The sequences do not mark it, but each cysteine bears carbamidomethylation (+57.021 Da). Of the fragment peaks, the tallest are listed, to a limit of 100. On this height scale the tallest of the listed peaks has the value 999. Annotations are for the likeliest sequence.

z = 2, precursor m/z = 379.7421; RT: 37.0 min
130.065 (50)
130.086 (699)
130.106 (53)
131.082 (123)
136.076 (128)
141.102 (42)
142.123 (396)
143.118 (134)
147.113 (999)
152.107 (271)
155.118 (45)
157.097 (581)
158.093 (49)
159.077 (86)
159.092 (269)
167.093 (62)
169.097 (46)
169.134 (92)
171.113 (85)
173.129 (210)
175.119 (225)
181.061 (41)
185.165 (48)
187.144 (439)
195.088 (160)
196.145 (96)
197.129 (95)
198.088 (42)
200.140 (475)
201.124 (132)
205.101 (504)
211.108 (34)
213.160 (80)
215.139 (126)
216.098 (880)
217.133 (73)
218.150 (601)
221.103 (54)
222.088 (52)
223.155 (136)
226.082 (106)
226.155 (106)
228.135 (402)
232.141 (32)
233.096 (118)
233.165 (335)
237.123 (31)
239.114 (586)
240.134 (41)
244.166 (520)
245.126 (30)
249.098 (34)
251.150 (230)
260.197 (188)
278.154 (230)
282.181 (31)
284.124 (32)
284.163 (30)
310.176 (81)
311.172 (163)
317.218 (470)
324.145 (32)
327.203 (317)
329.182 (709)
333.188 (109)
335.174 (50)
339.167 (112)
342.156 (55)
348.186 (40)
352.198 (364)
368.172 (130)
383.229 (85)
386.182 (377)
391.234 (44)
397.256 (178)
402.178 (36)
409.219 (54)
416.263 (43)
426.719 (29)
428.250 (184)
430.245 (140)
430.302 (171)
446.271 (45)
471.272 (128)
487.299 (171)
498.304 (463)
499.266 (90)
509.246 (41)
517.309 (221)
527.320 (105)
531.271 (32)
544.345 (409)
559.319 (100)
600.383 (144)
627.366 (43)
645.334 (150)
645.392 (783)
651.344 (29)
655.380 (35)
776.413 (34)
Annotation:
| m/z | ion |
|---|---|
| 130.086 | y1-NH3 |
| 147.113 | y1 |
| 187.144 | a2 |
| 197.129 | b2-H2O |
| 200.140 | y2-H2O |
| 201.124 | y2-NH3 |
| 215.139 | b2 |
| 218.150 | y2 |
| 311.172 | b3-H2O |
| 317.218 | y3 |
| 327.203 | NLV internal |
| 329.182 | b3 |
| 428.250 | TNLV internal |
| 430.302 | y4 |
| 527.320 | y5-NH3 |
| 544.345 | y5 |
| 645.392 | y6 |
Peptide candidates:
1. LTNLVAK: 99%
PTMs: none; Molecular formula: C34H63N9O10; Precursor error: -0.2 ppm; Share of listed intensity explained: 37%; Taxon: Cajanus cajan

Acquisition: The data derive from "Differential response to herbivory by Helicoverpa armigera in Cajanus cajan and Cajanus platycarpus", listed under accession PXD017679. The sample was sourced from Cajanus cajan. Leaf proteomes of pod borer susceptible Cajanus cajan and resistant wild relative Cajanus platycarpus are compared after Helicoverpa armigera herbivory. The design likely includes control and herbivore-fed leaves at time points such as 96 h. Experimental condition: material: leaf. Protein digestion was performed with trypsin. Instrument for these spectra: Q Exactive HF.